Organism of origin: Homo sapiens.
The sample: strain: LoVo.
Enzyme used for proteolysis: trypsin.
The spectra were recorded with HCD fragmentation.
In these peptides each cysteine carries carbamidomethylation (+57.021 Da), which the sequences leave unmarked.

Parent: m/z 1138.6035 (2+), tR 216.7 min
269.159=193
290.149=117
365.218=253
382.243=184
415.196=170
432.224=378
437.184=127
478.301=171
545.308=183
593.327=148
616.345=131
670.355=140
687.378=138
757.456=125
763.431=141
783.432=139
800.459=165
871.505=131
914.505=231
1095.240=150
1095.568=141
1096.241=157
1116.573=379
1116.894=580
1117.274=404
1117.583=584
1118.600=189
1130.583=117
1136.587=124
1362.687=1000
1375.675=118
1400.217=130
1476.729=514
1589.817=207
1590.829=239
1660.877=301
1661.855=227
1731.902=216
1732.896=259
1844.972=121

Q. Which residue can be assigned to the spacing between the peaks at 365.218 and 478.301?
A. The separation is 113.083, consistent with leucine or isoleucine (L/I) at residue mass 113.084.

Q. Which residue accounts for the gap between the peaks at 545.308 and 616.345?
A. It works out to 71.037, which fits alanine (A) (residue mass 71.037).

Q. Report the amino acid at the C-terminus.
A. Lysine, i.e. K.

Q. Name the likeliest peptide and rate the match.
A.
* [Carbamyl]-YPKLAALNPESNTAGLDIFAK	99%

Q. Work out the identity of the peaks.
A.
ion	m/z
y3	365.218
b3-17	415.196
b3	432.224
y4	478.301
b4	545.308
y5	593.327
b5	616.345
b6-17	670.355
b6	687.378
y7	763.431
b7-17	783.432
b7	800.459
b8	914.505
y11	1136.587
y13	1362.687
y14	1476.729
y15	1589.817
y15 M+1	1590.829
y17	1731.902
y17 M+1	1732.896
y18	1844.972